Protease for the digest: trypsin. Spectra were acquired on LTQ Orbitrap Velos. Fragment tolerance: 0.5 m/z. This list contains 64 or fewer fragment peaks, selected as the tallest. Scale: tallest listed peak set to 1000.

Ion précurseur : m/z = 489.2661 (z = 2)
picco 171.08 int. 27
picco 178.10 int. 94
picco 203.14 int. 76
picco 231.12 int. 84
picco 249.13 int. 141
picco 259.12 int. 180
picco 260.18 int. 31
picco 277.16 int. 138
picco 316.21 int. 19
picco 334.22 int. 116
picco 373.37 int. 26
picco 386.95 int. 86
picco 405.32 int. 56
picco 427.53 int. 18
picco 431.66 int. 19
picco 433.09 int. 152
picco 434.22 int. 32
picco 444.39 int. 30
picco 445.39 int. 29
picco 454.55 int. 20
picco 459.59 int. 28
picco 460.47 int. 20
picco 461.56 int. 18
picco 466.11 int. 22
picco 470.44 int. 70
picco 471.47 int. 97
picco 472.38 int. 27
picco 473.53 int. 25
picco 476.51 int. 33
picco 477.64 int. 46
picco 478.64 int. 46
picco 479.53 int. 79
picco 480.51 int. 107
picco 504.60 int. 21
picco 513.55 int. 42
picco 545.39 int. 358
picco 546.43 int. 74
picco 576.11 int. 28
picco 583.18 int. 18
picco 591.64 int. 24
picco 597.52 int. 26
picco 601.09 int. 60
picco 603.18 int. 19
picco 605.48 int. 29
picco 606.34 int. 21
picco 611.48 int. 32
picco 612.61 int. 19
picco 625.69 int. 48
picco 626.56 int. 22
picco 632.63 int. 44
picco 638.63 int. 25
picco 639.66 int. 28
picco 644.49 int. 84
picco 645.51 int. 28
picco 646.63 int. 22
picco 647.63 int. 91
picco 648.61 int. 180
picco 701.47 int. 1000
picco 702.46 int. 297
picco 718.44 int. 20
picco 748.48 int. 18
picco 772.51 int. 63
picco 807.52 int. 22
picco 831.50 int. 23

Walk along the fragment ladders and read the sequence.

Since the precursor at m/z 489.2661 has charge 2+, its neutral mass is 976.518 Da.

From the C-terminus, the y series, with water plus one proton (19.018) as its origin:
y? 373.37: +354.35 = a gap (residues unknown)
y? 545.39: +172.02 = possibly A + T, or D + G
y? 644.49: +99.10 = V
y? 701.47: +56.98 = G
y? 772.51: +71.04 = A
Gap between the last y ion and the whole peptide (MH+): 205.01 = a gap (residues unknown)

b series, read from the N-terminus, beginning at a proton (1.007):
b2 277.16: +276.15 = possibly E + F, or E + M(+15.99), or L/I + Y
b3 334.22: +57.06 = G
b? 718.44: +384.22 = a gap (residues unknown)
b? 831.50: +113.06 = L/I
From the end of the b ladder to the whole peptide (MH+, less water): 128.01 = K/Q

Joining the ladders at b 718.44 and y 373.37: 113.28 = L/I

Together the steps give [gap 205.01]AGV[gap 172.02]LL(K/Q), with each open stretch written as its mass. L = Leu or Ile.

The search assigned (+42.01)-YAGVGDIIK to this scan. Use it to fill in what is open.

(+42.01)-Y accounts for the 205.01 gap (calc. 205.074).
GD accounts for the 172.02 gap (calc. 172.048).
The peptide's calculated mass is 976.523 Da.

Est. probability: 85%
Fragment assignments: 178.10 = a1 | 249.13 = a2 | 259.12 = b2-H2O | 277.16 = b2 | 316.21 = b3-H2O | 334.22 = b3 | 373.37 = y3 | 386.95 = y8++ | 470.44 = y4-H2O | 480.51 = p-H2O++ | 545.39 = y5 | 546.43 = y5 isotope | 644.49 = y6 | 645.51 = y6 isotope | 701.47 = y7 | 702.46 = y7 isotope | 718.44 = b7 | 772.51 = y8 | 831.50 = b8